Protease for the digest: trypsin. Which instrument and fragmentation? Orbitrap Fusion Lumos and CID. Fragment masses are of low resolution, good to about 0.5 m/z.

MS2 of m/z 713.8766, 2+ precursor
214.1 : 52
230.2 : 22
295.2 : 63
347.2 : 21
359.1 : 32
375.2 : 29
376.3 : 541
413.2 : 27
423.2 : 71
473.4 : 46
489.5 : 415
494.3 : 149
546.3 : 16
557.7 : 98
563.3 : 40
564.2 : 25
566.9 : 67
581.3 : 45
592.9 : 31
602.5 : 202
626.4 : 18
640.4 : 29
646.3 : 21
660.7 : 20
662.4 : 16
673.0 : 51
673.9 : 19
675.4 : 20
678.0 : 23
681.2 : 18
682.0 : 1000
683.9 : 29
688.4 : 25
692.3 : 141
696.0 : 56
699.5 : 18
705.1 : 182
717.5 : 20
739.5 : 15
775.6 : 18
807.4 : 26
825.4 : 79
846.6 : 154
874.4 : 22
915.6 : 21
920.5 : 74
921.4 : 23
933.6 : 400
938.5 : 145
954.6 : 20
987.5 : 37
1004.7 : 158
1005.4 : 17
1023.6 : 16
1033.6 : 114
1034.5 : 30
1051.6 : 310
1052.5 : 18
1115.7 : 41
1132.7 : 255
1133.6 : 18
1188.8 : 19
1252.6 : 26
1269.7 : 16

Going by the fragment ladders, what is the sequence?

With m/z 713.8766 and charge 2+, the precursor has a neutral mass of 1425.739 Da.

In the y series, reading runs from the C-terminus and begins at water plus a proton (19.018):
y1 376.3: +357.3 = K(+229.16)
y2 489.5: +113.2 = L/I
y3 602.5: +113.0 = L/I
y5 846.6: +244.1 = possibly D + E, or F + P, or L/I + M, or M(+15.99) + P
y6 933.6: +87.0 = S
y7 1004.7: +71.1 = A
y8 1132.7: +128.0 = Q
From the final y ion to the full peptide (MH+): 294.0 = possibly F + F, or F + M(+15.99), or M + Y, or M(+15.99) + M(+15.99)

Beginning at a proton (1.007), read the b ions from the N-terminus:
b2 295.2: +294.2 = possibly F + F, or F + M(+15.99), or M + Y, or M(+15.99) + M(+15.99)
b3 423.2: +128.0 = Q
b4 494.3: +71.1 = A
b5 581.3: +87.0 = S
b7 825.4: +244.1 = possibly D + E, or F + P, or L/I + M, or M(+15.99) + P
b8 938.5: +113.1 = L/I
b9 1051.6: +113.1 = L/I
Final b -> MH+ less water: 357.1 = K(+229.16)

These steps get as far as {294.2}QAS{244.1}LLK[TMT6plex], leaving the gaps open. Mass does not tell L from I, so L stands for either.

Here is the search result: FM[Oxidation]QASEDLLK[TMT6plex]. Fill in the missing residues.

Gap 294.2 -> FM[Oxidation] (294.104)
Gap 244.1 -> ED (244.070)
Calculated mass 1425.738 Da; observed 1425.739 Da.

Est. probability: 0.99
Peak identities: 295.2 = b2 | 376.3 = y1 | 423.2 = b3 | 489.5 = y2 | 494.3 = b4 | 563.3 = b5-H2O | 566.9 = y8++ | 581.3 = b5 | 602.5 = y3 | 640.4 = y9++ | 692.3 = b6-H2O | 705.1 = precursor-H2O++ | 807.4 = b7-H2O | 825.4 = b7 | 846.6 = y5 | 915.6 = y6-H2O | 920.5 = b8-H2O | 933.6 = y6 | 938.5 = b8 | 1004.7 = y7 | 1033.6 = b9-H2O | 1051.6 = b9 | 1052.5 = b9 isotope | 1115.7 = y8-NH3 | 1132.7 = y8 | 1133.6 = y8 isotope